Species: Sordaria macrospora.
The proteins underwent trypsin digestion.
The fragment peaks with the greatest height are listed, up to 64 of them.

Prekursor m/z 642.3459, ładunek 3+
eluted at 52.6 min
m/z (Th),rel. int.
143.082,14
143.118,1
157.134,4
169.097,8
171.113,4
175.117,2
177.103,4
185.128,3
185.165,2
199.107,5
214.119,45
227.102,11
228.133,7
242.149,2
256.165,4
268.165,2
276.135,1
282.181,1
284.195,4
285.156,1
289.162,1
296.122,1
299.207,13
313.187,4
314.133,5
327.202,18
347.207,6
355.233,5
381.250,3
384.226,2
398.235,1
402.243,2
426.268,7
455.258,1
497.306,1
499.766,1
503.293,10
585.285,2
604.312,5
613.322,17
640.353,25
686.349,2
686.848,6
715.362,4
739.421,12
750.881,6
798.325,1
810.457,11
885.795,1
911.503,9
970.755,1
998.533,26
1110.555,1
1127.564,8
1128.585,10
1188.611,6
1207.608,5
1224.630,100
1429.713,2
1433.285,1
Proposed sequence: AAALVAGFPESTAVHTLNR 0.99
Modifications: none | Molecular formula: C85H137N25O26 | Calculated mass: 1924.0167 Da | Error: -0.4 ppm | Explained intensity: 80% | Cleavages seen: 17 of 18 | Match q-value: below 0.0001 | Protein match: acetyl-CoA C-acyltransferase (SMACR_03432, A0A8S8ZM99) | Residues: 99-117 | Precursor neutral mass: 1924.016 Da
Assigned peaks:
175.12,y_1
289.16,y_2
402.24,y_3
503.29,y_4
640.35,y_5
739.42,y_6
810.46,y_7
911.50,y_8
998.53,y_9
499.77,y_9++
1127.56,y_10
1224.63,y_11
686.35,y_12++
143.08,b_2
214.12,b_3
327.20,b_4
426.27,b_5
497.31,b_6
1110.56,y_10-NH3
1207.61,y_11-NH3
604.31,y_11-NH3++
299.21,a_4
143.12,internal VA-CO
157.13,internal AL-CO
171.11,internal VA
185.13,internal AL
199.11,internal PE-CO
227.10,internal PE
228.13,internal LN
256.17,internal AAL
276.14,internal AGF
284.20,internal ALV
296.12,internal PES-H2O
314.13,internal PES
355.23,internal AALV
585.29,internal PESTAV